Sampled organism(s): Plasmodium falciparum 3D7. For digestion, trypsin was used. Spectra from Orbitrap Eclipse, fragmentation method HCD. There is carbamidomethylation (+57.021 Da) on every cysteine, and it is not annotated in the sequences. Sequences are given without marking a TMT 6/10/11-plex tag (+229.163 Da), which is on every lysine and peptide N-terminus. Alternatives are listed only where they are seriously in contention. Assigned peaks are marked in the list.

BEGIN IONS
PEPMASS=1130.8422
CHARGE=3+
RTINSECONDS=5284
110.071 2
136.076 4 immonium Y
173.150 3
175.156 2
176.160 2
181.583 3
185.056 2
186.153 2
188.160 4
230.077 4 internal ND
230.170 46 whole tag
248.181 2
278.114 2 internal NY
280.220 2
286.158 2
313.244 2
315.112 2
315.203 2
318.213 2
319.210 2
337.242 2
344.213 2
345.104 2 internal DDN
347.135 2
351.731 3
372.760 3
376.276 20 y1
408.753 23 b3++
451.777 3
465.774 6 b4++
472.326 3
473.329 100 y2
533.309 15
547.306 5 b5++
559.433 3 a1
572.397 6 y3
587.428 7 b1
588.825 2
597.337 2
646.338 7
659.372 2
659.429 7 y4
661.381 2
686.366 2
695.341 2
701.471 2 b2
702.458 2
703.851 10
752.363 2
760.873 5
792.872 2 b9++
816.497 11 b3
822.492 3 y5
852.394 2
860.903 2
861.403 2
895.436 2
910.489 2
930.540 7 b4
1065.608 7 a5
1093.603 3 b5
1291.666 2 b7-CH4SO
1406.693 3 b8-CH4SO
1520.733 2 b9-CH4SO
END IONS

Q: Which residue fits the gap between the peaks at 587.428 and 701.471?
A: The gap amounts to 114.043; the matching residue is asparagine (N) at residue mass 114.043.

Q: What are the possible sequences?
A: KNDNYM[+15.9949]DDNMS[+79.9663]IDDNDNYSVPK (very likely, 85%); KNDNYMDDNM[+15.9949]S[+79.9663]IDDNDNYSVPK (long shot, 10%)
The doubt is over which residue is modified.

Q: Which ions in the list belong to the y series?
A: y1, y2, y3, y4 and y5.

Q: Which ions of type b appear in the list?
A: b1, b2, b3, b4, b5 and b9.

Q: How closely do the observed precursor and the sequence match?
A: The mass error is +0.3 ppm, as the calculated m/z is 1130.8419.

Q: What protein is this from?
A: RNA-binding protein, putative (PF3D7_0605100, C6KSP9), residues 344 to 365.